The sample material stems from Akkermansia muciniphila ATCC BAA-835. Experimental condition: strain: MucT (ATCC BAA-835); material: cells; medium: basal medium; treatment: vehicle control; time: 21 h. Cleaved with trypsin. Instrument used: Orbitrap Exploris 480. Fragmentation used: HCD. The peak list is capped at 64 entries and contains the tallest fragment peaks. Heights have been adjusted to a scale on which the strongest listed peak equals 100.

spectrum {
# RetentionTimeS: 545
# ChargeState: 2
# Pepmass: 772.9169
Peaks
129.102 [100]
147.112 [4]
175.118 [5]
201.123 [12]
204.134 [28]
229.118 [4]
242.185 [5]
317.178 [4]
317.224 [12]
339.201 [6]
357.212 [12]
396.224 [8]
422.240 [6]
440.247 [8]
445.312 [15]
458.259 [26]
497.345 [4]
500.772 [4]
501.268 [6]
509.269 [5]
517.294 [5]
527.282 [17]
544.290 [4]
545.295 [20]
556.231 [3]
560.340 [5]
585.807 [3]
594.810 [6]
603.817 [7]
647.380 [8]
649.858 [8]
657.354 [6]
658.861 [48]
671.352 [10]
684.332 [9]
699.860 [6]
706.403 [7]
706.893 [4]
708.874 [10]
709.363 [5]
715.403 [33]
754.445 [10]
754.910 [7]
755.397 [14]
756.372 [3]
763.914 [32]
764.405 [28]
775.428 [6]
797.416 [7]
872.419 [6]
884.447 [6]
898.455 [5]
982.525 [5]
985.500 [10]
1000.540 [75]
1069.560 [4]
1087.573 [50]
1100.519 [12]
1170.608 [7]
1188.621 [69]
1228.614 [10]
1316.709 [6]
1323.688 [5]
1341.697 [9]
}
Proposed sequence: DLKTSPQQSDKIGK
Chance of being right: 0.99
PTMs: none
Formula: C65H113N19O24
Explained intensity: 85%
Bonds covered: 12 of 13
Protein match: site-specific DNA-methyltransferase (cytosine-N(4)-specific) (Amuc_0325, B2UMV9)
Organism: Akkermansia muciniphila
Observed mass: 1543.819 Da
Residues whose order the peaks leave open: P6-Q7
What each peak is: 129.102 y(1)-H2O+, 1000.540 y(9)+, 1188.621 y(11)+, 1087.573 y(10)+, 658.861 y(12)++, 715.403 y(13)++, 763.914 prec-H2O++, 204.134 y(2)+, 764.405 prec-NH3++, 458.259 b(4)+, 545.295 b(5)+, 527.282 b(5)-H2O+, 445.312 y(4)+, 201.123 a(2)+, 1100.519 b(10)+, 357.212 b(3)+, 1228.614 b(11)+, 985.500 b(9)+, 671.352 b(12)++, 1341.697 b(12)+, 684.332 int PQQSDK, 649.858 y(12)-H2O++, 440.247 b(4)-H2O+, 1170.608 y(11)-H2O+, 706.403 y(13)-H2O++, 339.201 b(3)-H2O+, 1316.709 y(12)+, 775.428 y(7)+, 594.810 y(11)++, 699.860 b(13)++, 1323.688 b(12)-H2O+, 517.294 a(5)+, 982.525 y(9)-H2O+, 242.185 int LK, 898.455 b(8)+, 560.340 y(5)+, 229.118 b(2)+, 147.112 y(1)+, 317.178 int KTS, 544.290 y(10)++, 706.893 y(13)-NH3++, 1069.560 y(10)-H2O+, 500.772 y(9)++, 585.807 y(11)-H2O++, 556.231 int PQQSD